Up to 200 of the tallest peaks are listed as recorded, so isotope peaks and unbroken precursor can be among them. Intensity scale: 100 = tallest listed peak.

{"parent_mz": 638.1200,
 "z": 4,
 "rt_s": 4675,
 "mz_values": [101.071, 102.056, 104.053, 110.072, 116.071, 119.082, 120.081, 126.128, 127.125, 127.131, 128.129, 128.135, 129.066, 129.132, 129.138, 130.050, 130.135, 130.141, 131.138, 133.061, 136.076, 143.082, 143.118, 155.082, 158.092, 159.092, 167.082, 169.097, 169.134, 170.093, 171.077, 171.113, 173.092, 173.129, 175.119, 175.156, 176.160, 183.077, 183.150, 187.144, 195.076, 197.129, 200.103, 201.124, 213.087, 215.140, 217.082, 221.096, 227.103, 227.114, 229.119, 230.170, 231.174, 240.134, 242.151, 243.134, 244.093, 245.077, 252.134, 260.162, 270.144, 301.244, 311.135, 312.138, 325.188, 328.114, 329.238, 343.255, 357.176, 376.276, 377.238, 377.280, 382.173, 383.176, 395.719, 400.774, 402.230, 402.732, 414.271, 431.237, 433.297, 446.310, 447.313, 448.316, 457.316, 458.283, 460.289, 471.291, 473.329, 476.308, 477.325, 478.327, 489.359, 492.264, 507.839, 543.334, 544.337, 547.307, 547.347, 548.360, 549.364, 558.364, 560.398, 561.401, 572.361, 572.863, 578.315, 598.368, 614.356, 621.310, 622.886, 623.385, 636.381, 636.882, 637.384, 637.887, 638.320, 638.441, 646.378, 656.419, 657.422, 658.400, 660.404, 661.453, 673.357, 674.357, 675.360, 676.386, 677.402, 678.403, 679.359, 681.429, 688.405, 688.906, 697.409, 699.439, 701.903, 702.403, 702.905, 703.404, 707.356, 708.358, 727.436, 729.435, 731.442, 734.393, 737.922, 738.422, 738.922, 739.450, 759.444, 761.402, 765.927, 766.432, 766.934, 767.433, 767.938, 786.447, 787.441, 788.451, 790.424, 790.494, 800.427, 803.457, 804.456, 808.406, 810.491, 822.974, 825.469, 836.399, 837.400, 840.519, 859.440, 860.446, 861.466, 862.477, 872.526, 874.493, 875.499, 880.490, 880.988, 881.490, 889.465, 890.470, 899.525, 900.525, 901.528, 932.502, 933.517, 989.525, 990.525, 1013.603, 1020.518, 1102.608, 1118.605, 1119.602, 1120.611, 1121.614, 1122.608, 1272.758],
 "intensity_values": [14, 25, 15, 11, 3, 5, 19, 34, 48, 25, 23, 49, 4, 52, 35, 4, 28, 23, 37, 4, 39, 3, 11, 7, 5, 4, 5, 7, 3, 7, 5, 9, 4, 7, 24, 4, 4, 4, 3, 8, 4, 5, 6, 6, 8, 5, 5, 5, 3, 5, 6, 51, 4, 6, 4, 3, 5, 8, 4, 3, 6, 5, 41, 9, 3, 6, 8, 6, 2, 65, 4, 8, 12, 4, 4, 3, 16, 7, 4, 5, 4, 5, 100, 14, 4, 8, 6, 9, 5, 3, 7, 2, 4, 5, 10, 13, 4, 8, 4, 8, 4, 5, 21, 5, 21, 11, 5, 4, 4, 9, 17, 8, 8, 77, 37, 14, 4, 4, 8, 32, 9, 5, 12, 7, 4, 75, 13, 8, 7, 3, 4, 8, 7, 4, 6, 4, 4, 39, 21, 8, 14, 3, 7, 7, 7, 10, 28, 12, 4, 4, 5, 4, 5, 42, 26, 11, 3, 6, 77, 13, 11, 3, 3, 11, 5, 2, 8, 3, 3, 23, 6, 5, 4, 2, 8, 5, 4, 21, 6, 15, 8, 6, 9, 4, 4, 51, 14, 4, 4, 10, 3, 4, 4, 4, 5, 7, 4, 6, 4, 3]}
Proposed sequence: [TMT6plex]-VK[TMT6plex]NLTEEMAGLDETIAK[TMT6plex] 99%
Elemental formula: C103[13C]12H196N23[15N]3O35S
Theoretical neutral mass: 2548.4391 Da
Precursor mass error: +4.6 ppm
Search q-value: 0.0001
Precursor neutral mass: 2548.451 Da
Order taken from the database: K2-N3, E13-T14
What each peak is: 376.276: y1; 447.313: y2; 560.398: y3; 790.494: y5; 329.238: b1; 400.774: b3^2+; 457.316: b4^2+; 507.839: b5^2+; 572.361: b6^2+; 1272.758: b7; 702.403: b8^2+; 737.922: b9^2+; 766.432: b10^2+; 822.974: b11^2+; 880.490: b12^2+; 1102.608: y16-NH3^2+; 301.244: a1; 242.151: AGL internal; 357.176: AGLD internal; 102.056: immonium E; 104.053: immonium M; 230.170: cleaved tag; 126.128: reporter ion; 127.125: reporter ion; 127.131: reporter ion; 128.129: reporter ion; 128.135: reporter ion; 129.132: reporter ion; 129.138: reporter ion; 130.135: reporter ion; 130.141: reporter ion; 131.138: reporter ion; 231.174: cleaved tag isotope; 377.280: y1 isotope; 448.316: y2 isotope; 561.401: y3 isotope; 572.863: b6^2+ isotope; 702.905: b8^2+ isotope; 703.404: b8^2+ 2nd isotope; 738.422: b9^2+ isotope; 738.922: b9^2+ 2nd isotope; 766.934: b10^2+ isotope; 767.433: b10^2+ 2nd isotope; 767.938: b10^2+ 3rd isotope; 880.988: b12^2+ isotope; 881.490: b12^2+ 2nd isotope

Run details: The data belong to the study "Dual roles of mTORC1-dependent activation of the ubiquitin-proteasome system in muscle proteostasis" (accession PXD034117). The origin of the sample is Mus musculus. Conditions of this sample: material: skeletal muscle. For digestion, trypsin was used. Mass spectrometer used: Q Exactive HF.